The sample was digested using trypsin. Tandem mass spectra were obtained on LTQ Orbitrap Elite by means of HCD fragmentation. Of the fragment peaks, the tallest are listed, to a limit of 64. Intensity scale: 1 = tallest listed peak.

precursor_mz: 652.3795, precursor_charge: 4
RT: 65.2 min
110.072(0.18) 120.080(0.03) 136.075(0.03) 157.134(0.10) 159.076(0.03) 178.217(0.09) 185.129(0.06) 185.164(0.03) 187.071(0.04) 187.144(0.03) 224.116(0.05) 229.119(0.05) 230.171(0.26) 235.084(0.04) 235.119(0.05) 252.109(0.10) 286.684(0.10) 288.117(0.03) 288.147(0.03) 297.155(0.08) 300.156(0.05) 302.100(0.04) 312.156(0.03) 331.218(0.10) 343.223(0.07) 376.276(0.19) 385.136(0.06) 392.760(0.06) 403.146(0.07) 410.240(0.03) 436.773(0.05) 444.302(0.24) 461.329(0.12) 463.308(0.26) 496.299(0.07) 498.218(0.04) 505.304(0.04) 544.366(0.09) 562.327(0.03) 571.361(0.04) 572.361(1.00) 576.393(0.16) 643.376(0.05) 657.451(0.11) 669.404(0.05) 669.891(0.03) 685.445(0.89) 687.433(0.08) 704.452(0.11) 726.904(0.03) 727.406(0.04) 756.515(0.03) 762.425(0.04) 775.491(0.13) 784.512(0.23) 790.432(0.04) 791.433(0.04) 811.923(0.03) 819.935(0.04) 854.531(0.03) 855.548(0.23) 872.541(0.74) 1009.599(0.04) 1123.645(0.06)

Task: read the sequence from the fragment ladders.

From precursor m/z 652.3795 and charge 4+, the neutral mass comes to 2605.489 Da.

Here is the y series, read from the C-terminus and starting from water plus a proton (19.018):
y1 376.276: +357.258 = K(+229.16)
y2 463.308: +87.032 = S
y3 576.393: +113.085 = L/I
y4 704.452: +128.059 = Q
y5 775.491: +71.039 = A
y6 872.541: +97.050 = P
y7 1009.599: +137.058 = H
y8 1123.645: +114.046 = N
Last y -> MH+ (whole peptide): 1482.85 = unidentified residues

b ladder (N-terminus first), start = proton (1.007):
b1 331.218: +330.211 = T with the terminal +229.16
b2 444.302: +113.084 = L/I
b3 572.361: +128.059 = Q
b4 685.445: +113.084 = L/I
b5 784.512: +99.067 = V
b6 855.548: +71.036 = A

Between the cleavages of b 855.548 and y 1123.645, by the precursor mass: 628.31 = unidentified residues

What the steps support is [TMT6plex]-TLQLVA[628.31 Da]NHPAQLSK[TMT6plex]; they leave the rest open. L is written for L/I.

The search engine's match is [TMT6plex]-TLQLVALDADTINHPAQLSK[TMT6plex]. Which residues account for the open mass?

628.31 Da is LDADTI, whose residues add up to 628.307.
Calculated mass 2605.484 Da; observed 2605.489 Da.

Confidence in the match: confident
Ions assigned:
mz,ion
110.072,imm(H)
157.134,internal-AL-CO
159.076,internal-DA-CO
185.129,internal-AL
187.071,internal-DA
224.116,internal-NH-CO
229.119,internal-LD
230.171,cleaved tag
235.119,internal-HP
252.109,internal-NH
288.117,internal-ADT
297.155,internal-PAQ
300.156,internal-ALD
302.100,internal-DAD
331.218,b1
376.276,y1
403.146,internal-DADT
410.240,internal-PAQL
436.773,y6++
444.302,b2
463.308,y2
496.299,y7-H2O++
505.304,y7++
544.366,a3
562.327,y8++
572.361,b3
576.393,y3
657.451,a4
685.445,b4
704.452,y4
726.904,y11++
727.406,y11++ isotope
756.515,a5
762.425,y12++
775.491,y5
784.512,b5
819.935,y13++
854.531,y6-H2O
855.548,b6
872.541,y6
1009.599,y7
1123.645,y8